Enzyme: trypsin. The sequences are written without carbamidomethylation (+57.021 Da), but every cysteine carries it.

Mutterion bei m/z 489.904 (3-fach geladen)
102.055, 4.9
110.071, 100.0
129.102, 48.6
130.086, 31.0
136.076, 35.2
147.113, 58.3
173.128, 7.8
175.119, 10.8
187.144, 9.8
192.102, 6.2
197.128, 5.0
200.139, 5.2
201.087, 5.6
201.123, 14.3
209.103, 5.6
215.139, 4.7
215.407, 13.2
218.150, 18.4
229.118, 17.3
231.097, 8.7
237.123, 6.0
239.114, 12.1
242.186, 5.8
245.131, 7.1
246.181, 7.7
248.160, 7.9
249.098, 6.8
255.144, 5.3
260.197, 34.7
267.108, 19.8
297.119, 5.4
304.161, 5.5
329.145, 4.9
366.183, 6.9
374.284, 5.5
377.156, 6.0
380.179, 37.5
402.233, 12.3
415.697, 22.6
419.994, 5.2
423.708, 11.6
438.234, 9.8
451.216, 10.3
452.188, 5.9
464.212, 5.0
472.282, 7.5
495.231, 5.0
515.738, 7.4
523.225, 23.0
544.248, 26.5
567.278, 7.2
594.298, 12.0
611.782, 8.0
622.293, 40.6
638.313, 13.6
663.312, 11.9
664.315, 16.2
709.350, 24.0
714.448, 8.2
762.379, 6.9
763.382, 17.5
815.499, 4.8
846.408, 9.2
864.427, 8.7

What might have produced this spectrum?
HEQGAVHAAEGYAK
Estimated probability: 99%

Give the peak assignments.
147.113: y1 +K
218.150: y2 +A
438.234: y4 +GY
567.278: y5 +E
638.313: y6 +A
709.350: y7 +A
846.408: y8 +H
423.708: y8²⁺
267.108: b2 +HE
452.188: b4 +QG
523.225: b5 +A
622.293: b6 +V
380.179: b7²⁺ +H
415.697: b8²⁺ +A
451.216: b9²⁺ +A
515.738: b10²⁺ +E
544.248: b11²⁺ +G
129.102: y1-H2O
130.086: y1-NH3
200.139: y2-H2O
201.123: y2-NH3
249.098: b2-H2O
377.156: b3-H2O
239.114: a2
495.231: a5
594.298: a6
201.087: internal AE
209.103: internal HA
329.145: internal AAEG
102.055: E immonium
110.071: H immonium
136.076: Y immonium

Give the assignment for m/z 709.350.
The peak at m/z 709.350 belongs to y7, i.e. the last 7 residues (AAEGYAK), charge 1+.

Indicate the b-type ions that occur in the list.
b2, b4, b5, b6, b7, b8, b9, b10 and b11.

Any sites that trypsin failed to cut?
Missed cleavages: none.

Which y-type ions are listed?
y1, y2, y4, y5, y6, y7 and y8.